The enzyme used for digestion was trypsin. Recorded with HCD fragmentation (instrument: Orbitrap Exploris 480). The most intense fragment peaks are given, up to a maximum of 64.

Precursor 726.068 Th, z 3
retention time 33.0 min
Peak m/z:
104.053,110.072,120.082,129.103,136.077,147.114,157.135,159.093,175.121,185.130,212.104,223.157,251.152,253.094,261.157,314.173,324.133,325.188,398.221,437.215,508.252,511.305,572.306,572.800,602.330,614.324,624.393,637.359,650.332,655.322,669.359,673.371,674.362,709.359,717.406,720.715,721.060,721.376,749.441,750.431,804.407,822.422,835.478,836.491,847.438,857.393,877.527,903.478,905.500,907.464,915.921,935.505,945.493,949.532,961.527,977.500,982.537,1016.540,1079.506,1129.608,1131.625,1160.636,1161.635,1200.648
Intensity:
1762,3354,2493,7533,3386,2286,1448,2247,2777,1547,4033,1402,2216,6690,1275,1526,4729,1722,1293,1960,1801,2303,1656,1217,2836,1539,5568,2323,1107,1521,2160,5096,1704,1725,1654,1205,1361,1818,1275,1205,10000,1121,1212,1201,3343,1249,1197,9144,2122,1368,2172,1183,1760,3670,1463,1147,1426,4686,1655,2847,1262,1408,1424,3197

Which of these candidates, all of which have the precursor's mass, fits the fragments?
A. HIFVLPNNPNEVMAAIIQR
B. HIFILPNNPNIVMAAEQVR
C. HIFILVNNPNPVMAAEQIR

Best fit: B
How many b and y ions does each candidate match? 5 for A, 13 for B and 5 for C.

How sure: confident, 99%
Annotated peaks:
imm M 104.053
imm H 110.072
imm F 120.082
y1 175.121
int(PN) 212.104
a2 223.157
b2 251.152
int(LPN) 325.188
b3 398.221
b4 511.305
b10-NH3++ 572.306
y5 602.330
b5 624.393
b11++ 637.359
int(PNNPNI) 650.332
y6 673.371
y7 804.407
b7 835.478
y8 903.478
b8 949.532
b10 1160.636
b10 isotope 1161.635
Looks chimeric with: DHALAFFNYLNK (2+, m/z 726.87): y1 147.114, b2 253.094, y2 261.157, b3 324.133, b4 437.215, b5 508.252, b6 655.322, y7 945.493, b9 1079.506, y9 1129.608, y10 1200.648